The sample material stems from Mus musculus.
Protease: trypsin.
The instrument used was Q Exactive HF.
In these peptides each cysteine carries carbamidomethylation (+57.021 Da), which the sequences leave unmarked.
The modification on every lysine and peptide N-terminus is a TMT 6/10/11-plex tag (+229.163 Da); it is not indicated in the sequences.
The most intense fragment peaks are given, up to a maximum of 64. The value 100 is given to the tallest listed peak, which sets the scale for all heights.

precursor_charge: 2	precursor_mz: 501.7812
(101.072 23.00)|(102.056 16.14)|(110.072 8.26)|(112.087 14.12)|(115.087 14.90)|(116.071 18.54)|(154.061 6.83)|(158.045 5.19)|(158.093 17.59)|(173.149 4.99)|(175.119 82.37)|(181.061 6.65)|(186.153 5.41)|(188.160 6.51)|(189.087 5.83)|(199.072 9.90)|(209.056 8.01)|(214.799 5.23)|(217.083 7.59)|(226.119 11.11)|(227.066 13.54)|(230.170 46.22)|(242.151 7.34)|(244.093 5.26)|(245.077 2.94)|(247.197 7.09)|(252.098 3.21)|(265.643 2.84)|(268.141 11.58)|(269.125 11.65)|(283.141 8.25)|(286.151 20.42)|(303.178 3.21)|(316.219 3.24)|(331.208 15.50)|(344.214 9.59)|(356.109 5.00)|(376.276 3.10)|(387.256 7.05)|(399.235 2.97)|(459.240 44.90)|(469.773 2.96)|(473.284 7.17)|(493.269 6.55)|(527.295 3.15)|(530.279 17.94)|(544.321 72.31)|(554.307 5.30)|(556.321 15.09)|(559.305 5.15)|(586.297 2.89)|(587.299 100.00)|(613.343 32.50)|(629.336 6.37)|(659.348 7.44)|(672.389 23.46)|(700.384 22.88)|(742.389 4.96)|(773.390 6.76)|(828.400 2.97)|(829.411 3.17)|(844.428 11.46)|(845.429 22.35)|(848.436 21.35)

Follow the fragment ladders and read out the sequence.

With m/z 501.7812 and charge 2+, the precursor has a neutral mass of 1001.548 Da.

With water plus a proton (19.018) as the starting point, the y ladder from the C-terminus reads:
y1 175.119: +156.101 = R
y2 303.178: +128.059 = Q
y4 473.284: +170.106 = a gap consistent with A + V, or G + L/I
y5 544.321: +71.037 = A
y6 659.348: +115.027 = D
Subtracting the last y ion from MH+: 343.21 = N with the terminal +229.16

We read the b series from the N-terminus, starting from a proton (1.007):
b1 344.214: +343.207 = N with the terminal +229.16
b2 459.240: +115.026 = D
b3 530.279: +71.039 = A
b4 587.299: +57.020 = G
b5 700.384: +113.085 = L/I
Remainder from the last b ion to MH+ minus water: 284.16 = a gap consistent with Q + R

Peptide: NDAGIQR | calculated mass: 1001.546 Da. The masses do not tell L from I, so that choice is not read from the ladders.

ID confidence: very high, 99%
Peak identities: b4 (587.30) | y1 (175.12) | y5 (544.32) | intact tag (230.17) | b2 (459.24) | a5 (672.39) | Imm-Q (101.07) | b5 (700.38) | y2-NH3 (286.15) | b3 (530.28) | y1-NH3 (158.09) | Imm-R-NH3 (112.09) | b1 (344.21) | y6 (659.35) | int IQ (242.15) | y4 (473.28) | precursor-NH3(2+) (493.27) | int DAG (244.09) | a4 (559.31) | a1 (316.22) | y2 (303.18) | y5-NH3 (527.30) | y3-NH3 (399.24)